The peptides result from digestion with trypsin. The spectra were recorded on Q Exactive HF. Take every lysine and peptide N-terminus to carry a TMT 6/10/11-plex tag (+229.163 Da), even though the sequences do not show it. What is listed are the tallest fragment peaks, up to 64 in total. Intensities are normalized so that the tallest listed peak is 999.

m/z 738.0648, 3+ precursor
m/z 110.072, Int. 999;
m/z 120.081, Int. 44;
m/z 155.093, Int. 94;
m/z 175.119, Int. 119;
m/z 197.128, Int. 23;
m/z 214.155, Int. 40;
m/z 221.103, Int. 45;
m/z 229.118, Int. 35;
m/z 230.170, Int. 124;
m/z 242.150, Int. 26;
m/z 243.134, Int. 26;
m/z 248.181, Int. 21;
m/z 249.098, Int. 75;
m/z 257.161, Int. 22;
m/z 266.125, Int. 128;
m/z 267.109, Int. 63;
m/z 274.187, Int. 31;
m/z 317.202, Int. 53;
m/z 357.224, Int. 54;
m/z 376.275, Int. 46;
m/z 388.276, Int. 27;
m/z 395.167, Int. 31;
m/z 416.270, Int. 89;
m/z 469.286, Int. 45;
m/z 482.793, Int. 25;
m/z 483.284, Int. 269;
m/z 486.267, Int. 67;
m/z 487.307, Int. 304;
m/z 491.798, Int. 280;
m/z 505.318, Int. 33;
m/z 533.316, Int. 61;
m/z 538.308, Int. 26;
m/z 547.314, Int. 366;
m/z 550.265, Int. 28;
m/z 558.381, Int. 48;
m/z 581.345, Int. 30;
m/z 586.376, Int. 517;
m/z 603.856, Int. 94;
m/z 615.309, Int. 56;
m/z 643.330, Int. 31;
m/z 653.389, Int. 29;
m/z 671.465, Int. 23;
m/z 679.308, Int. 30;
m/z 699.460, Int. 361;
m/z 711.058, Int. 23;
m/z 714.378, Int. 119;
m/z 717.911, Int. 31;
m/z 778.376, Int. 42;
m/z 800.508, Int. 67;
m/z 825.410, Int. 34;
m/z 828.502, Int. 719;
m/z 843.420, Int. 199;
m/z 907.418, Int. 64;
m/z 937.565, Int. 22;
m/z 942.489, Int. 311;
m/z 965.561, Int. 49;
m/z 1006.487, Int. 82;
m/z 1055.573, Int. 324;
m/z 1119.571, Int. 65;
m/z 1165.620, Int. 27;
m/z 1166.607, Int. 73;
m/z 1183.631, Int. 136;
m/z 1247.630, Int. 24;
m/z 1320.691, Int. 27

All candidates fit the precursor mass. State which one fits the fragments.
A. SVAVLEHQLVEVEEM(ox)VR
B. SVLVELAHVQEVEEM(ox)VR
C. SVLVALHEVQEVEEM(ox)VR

SVAVLEHQLVEVEEM(ox)VR, listed as A. Counting the matched b and y ions gives 21 for A, 10 for B and 11 for C.

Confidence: 0.99
Matched peaks:
H immonium: 110.072
y1: 175.119
QL-CO internal: 214.155
VE internal: 229.118
tag ion: 230.170
QL internal: 242.150
LE internal: 243.134
EH-H2O internal: 249.098
y2-NH3: 257.161
HQ internal: 266.125
EH internal: 267.109
y2: 274.187
b1: 317.202
y3-CH4SO: 357.224
a2: 388.276
EHQ internal: 395.167
b2: 416.270
b7^2+: 483.284
y4-CH4SO: 486.267
b3: 487.307
b8-H2O^2+: 538.308
b8^2+: 547.314
y4: 550.265
a4: 558.381
b4: 586.376
b9^2+: 603.856
y10-H2O^2+: 615.309
b10^2+: 653.389
a5: 671.465
y5: 679.308
b5: 699.460
y6-CH4SO: 714.378
b11^2+: 717.911
y6: 778.376
a6: 800.508
b6: 828.502
y7-CH4SO: 843.420
y7: 907.418
a7: 937.565
y8-CH4SO: 942.489
b7: 965.561
y8: 1006.487
y9-CH4SO: 1055.573
y9: 1119.571
y10-CH4SO: 1183.631
y10: 1247.630
y11-CH4SO: 1320.691